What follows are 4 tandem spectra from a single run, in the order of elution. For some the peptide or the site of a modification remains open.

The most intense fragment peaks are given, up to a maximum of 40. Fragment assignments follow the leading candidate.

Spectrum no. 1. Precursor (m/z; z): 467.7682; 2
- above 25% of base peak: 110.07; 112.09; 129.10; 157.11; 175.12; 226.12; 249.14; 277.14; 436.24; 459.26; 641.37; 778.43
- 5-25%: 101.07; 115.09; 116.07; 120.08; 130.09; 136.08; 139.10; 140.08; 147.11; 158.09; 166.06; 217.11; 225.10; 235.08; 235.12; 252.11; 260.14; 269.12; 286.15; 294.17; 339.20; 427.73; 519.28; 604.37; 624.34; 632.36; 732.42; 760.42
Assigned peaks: 175.12 [y1], 641.37 [y5], 778.43 [y6], 294.17 [b2], 519.28 [b4], 260.14 [b4^2], 632.36 [b5], 760.42 [b6], 157.11 [y1-H2O], 158.09 [y1-NH3], 286.15 [y2-NH3], 624.34 [y5-NH3], 277.14 [b2-NH3], 604.37 [a5], 732.42 [a6], 459.26 [precursor-NH3^2], 226.12 [int(PQ)], 235.12 [int(HP)], 339.20 [int(PQL)], 101.07 [Imm-Q], 110.07 [Imm-H], 112.09 [Imm-R-NH3]
Peptide call: RHPQLQR
How sure: 0.99
Calculated mass: 933.5257 Da
Precursor mass error: -4.1 ppm
Matched intensity: 69%
Protein's organism: Homo sapiens
Neutral mass: 933.522 Da

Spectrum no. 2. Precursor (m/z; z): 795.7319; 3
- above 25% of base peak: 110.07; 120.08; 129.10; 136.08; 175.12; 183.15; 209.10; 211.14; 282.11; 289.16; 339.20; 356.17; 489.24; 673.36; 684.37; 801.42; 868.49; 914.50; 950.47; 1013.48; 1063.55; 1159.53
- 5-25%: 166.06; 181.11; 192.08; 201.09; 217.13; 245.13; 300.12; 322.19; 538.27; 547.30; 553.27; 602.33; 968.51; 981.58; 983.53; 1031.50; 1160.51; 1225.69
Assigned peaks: none
Peptide call: unidentified
Neutral mass: 2384.174 Da

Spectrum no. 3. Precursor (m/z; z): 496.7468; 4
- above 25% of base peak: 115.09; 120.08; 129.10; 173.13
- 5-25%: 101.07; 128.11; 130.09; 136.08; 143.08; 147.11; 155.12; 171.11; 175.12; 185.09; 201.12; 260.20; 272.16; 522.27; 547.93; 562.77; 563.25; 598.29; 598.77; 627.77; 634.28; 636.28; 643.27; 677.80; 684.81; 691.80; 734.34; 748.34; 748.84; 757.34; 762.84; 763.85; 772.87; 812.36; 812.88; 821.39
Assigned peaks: none
Peptide call: unidentified
Neutral mass: 1982.958 Da

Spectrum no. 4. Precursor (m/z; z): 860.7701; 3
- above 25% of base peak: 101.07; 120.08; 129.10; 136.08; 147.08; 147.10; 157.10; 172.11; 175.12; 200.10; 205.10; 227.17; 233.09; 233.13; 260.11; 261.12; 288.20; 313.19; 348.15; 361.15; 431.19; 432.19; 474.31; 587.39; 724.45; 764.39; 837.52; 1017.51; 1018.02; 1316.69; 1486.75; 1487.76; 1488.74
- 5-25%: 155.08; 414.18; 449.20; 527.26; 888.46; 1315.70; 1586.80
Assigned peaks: none
Peptide call: unassigned
Neutral mass: 2579.288 Da

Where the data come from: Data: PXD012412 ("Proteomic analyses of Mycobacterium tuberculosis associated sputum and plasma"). Organisms in this study: Mycobacterium tuberculosis and Homo sapiens. Sample conditions: extract: FASP tryptic digest. enzyme=trypsin. Run on Q Exactive, fragmented with HCD.